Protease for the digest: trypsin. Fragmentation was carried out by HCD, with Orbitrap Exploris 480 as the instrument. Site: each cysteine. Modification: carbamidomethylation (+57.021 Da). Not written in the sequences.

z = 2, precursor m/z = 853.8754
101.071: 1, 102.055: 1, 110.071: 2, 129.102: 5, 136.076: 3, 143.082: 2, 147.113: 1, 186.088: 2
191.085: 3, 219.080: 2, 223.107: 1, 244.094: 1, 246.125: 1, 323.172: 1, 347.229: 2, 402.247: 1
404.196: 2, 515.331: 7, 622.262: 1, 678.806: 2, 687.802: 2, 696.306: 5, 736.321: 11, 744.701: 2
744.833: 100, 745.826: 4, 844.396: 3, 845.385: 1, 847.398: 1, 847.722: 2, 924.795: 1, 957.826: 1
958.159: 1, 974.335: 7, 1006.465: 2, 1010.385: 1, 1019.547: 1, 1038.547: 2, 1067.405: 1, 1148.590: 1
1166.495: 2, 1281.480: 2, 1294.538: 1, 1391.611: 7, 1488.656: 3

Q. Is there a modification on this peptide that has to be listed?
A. Nope.

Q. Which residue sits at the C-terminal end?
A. N, asparagine.

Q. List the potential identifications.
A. SMPPQCSCEDIRLN - very strong, 99%

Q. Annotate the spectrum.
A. 402.25 is y3, 515.33 is y4, 1006.47 is y8, 1166.50 is y9, 1391.61 is y11, 696.31 is y11^2+, 1488.66 is y12, 744.83 is y12^2+, 219.08 is b2, 736.32 is y12-NH3^2+, 191.09 is a2, 323.17 is PPQ internal, 101.07 is Q immonium, 102.06 is E immonium

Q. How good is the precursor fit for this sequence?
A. The expected m/z is 853.8684, making the error +8.2 ppm.

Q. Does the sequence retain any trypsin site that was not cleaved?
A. 1 left uncut: after R12.